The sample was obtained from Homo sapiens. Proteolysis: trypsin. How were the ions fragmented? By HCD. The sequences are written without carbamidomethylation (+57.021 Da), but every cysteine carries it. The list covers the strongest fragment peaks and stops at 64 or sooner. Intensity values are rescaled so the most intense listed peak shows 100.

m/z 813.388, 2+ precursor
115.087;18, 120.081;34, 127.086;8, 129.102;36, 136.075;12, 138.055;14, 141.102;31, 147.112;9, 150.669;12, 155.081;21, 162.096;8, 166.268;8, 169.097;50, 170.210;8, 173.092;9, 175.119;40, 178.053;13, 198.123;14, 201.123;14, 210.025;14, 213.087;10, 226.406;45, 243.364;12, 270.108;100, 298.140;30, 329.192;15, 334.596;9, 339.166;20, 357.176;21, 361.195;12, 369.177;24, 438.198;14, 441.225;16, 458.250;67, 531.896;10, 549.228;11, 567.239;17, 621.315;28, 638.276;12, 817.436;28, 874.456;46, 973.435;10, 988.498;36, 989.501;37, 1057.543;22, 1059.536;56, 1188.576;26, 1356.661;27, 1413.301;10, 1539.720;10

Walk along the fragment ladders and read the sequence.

The precursor, m/z 813.388 with charge state 2+, has neutral mass 1624.761 Da.

For the y series, read from the C-terminus and start from water plus a proton (19.018):
y1 175.119: +156.101 = R
y2 361.195: +186.076 = W
y3 458.250: +97.055 = P
y4 621.315: +163.065 = Y
y6 817.436: +196.121 = a gap that could be P + V
y7 874.456: +57.020 = G
y8 988.498: +114.042 = N
y9 1059.536: +71.038 = A
y10 1188.576: +129.040 = E
y12 1356.661: +168.085 = a gap that could be A + P
Beyond the last y ion, up to the whole peptide (MH+): 269.11 = unidentified residues

The b-ion series, read from the N-terminus, with a start of 1.007 (one proton):
b2 155.081: +154.074 = a gap that could be G + P
b3 270.108: +115.027 = D
b5 438.198: +168.090 = a gap that could be A + P
b6 567.239: +129.041 = E
b7 638.276: +71.037 = A

That gives [154.074]D[168.090]EANG[196.121]YPWR; these steps do not settle the rest.

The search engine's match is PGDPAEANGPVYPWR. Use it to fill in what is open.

154.074: PG, 154.074 by calculation
168.090: PA, 168.090 by calculation
196.121: PV, 196.121 by calculation
Its calculated mass is 1624.763 Da, and the precursor gives 1624.761.

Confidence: very strong
Identified fragments:
127.086 a2
136.075 imm(Y)
141.102 int. PA-CO
155.081 b2
169.097 int. PA
175.119 y1
213.087 int. DP
270.108 b3
298.140 int. PAE
361.195 y2
369.177 int. PAEA
438.198 b5
441.225 y3-NH3
458.250 y3
549.228 b6-H2O
567.239 b6
621.315 y4
638.276 b7
817.436 y6
874.456 y7
988.498 y8
989.501 y8 iso1
1059.536 y9
1188.576 y10
1356.661 y12